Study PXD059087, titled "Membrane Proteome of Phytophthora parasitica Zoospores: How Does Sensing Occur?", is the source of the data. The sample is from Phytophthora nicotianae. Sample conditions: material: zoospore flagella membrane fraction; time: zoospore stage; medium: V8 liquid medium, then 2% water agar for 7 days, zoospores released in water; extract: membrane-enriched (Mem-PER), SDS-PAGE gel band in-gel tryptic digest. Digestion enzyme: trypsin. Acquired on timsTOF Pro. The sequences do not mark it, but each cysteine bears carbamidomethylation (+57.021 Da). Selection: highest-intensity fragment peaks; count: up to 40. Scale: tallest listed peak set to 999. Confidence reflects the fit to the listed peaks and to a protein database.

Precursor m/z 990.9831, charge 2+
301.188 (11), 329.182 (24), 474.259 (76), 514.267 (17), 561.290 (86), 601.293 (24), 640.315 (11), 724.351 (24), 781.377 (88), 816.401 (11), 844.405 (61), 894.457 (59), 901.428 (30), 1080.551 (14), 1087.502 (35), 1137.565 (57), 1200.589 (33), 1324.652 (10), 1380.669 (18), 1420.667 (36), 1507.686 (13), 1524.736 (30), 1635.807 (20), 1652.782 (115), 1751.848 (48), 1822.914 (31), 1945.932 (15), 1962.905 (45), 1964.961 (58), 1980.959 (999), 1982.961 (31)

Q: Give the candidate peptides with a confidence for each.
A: SAAVQGSGWGWLGYSPETK, 99%

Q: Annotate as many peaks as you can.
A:
- 474.259: y4
- 561.290: y5
- 724.351: y6
- 781.377: y7
- 894.457: y8
- 1080.551: y9
- 1137.565: y10
- 1380.669: y12
- 1524.736: y14
- 1652.782: y15
- 1751.848: y16
- 1822.914: y17
- 329.182: b4
- 514.267: b6
- 601.293: b7
- 844.405: b9
- 901.428: b10
- 1087.502: b11
- 1200.589: b12
- 1420.667: b14
- 1507.686: b15
- 640.315: b8-H2O
- 301.188: a4
- 816.401: a9
- 1980.959: precursor

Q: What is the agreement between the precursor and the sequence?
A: The deviation from the calculated m/z of 990.9761 is +7.0 ppm.

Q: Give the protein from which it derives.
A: Superoxide dismutase [Fe] (L914_17221, W2MI28), residues 138 to 156; the same sequence is also encoded elsewhere (other genes: 3).